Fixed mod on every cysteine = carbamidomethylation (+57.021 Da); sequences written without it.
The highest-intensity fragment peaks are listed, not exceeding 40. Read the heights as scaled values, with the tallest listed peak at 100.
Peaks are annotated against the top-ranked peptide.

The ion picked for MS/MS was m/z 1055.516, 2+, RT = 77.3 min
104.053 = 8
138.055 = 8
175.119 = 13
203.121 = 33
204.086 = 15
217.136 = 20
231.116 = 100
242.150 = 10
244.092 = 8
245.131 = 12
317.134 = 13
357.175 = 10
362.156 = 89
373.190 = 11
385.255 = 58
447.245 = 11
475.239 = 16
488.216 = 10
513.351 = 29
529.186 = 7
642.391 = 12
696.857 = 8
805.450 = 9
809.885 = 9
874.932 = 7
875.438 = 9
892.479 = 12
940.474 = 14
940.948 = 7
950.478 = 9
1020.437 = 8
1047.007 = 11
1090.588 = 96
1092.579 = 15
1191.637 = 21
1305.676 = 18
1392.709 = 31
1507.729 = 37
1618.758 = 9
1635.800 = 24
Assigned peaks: 104.053 = Imm-M; 175.119 = y1; 203.121 = a2; 217.136 = int MI-CO; 231.116 = b2; 242.150 = int IQ; 244.092 = int QD; 245.131 = int MI; 357.175 = int IQD; 362.156 = b3; 373.190 = int MIQ; 385.255 = y3; 447.245 = a4; 475.239 = b4; 488.216 = int MIQD; 513.351 = y4; 642.391 = y5; 696.857 = y12++; 805.450 = y6; 809.885 = y14-NH3++; 940.474 = y16++; 1020.437 = b9; 1047.007 = parent-NH3++; 1090.588 = y9; 1191.637 = y10; 1305.676 = y11; 1392.709 = y12; 1507.729 = y13; 1618.758 = y14-NH3; 1635.800 = y14
Peptide matches:
#1 MVMIQDSNTP(ox)TAYEKPLR [65%]
Measured neutral mass: 2109.017 Da

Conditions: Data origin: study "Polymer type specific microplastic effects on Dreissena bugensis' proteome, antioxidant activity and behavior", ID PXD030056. The sample is from Dreissena rostriformis bugensis. Conditions of this sample: material: digestive gland. Peptides were generated by digestion with trypsin. For these measurements the instrument was Q Exactive HF-X.